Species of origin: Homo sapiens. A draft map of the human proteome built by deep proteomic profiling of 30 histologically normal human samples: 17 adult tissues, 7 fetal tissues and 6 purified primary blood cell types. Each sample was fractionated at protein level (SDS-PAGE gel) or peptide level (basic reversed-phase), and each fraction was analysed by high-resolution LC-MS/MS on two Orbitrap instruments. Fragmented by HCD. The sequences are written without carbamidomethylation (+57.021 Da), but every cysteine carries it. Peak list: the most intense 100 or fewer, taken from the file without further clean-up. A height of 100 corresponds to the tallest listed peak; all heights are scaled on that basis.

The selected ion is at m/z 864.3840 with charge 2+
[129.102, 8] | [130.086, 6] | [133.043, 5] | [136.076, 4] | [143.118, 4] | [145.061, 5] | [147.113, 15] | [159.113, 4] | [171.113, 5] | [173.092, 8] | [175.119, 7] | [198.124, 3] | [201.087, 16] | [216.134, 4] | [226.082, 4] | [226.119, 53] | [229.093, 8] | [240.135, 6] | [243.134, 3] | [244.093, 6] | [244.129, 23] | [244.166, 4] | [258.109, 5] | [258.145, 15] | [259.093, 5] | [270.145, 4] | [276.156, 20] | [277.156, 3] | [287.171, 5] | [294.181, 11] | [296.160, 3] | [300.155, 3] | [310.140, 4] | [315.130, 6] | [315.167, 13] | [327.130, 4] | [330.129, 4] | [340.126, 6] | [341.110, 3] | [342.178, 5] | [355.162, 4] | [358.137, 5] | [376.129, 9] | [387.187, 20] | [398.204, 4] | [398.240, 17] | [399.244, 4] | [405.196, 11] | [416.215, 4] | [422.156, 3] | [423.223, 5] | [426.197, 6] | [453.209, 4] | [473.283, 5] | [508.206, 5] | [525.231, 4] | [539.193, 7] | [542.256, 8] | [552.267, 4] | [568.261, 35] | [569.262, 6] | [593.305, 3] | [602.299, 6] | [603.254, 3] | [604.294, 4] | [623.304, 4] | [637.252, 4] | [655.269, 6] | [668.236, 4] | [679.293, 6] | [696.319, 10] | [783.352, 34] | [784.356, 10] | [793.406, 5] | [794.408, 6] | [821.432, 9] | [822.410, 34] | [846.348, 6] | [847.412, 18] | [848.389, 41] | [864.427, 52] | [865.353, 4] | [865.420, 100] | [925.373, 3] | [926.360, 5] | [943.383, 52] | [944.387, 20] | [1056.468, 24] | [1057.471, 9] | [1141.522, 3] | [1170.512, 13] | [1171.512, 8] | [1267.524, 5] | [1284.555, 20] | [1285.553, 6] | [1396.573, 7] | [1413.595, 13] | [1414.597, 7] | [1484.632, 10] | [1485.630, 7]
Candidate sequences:
1. GSVAENNLCSQYEEK, 0.99
Mods: only the fixed ones
Calculated mass: 1726.7468 Da
Precursor mass error: +3.8 ppm
Residues the ladder does not order: G1-S2
Fragment annotation: 147.113 = y1, 276.156 = y2, 405.196 = y3, 568.261 = y4, 696.319 = y5, 783.352 = y6, 943.383 = y7, 1056.468 = y8, 1170.512 = y9, 1284.555 = y10, 1413.595 = y11, 1484.632 = y12, 145.061 = b2, 244.129 = b3, 315.167 = b4, 129.102 = y1-H2O, 130.086 = y1-NH3, 258.145 = y2-H2O, 387.187 = y3-H2O, 679.293 = y5-NH3, 925.373 = y7-H2O, 926.360 = y7-NH3, 1267.524 = y10-NH3, 1396.573 = y11-NH3, 226.119 = b3-H2O, 426.197 = b5-H2O, 655.269 = b7-NH3, 216.134 = a3, 287.171 = a4, 143.118 = int VA-CO, 171.113 = int VA, 173.092 = int AE-CO, 201.087 = int AE, 226.082 = int EN-H2O, 229.093 = int NN, 244.093 = int EN, 259.093 = int EE, 300.155 = int VAE, 315.130 = int AEN, 340.126 = int ENN-H2O, 342.178 = int NNL, 358.137 = int ENN, 376.129 = int CSQ, 422.156 = int YEE, 508.206 = int SQYE, 539.193 = int CSQY, 133.043 = Imm-C(cam), 136.076 = Imm-Y, 277.156 = y2+i, 569.262 = y4+i, 784.356 = y6+i, 944.387 = y7+i, 1057.471 = y8+i, 1171.512 = y9+i, 1285.553 = y10+i, 1414.597 = y11+i, 1485.630 = y12+i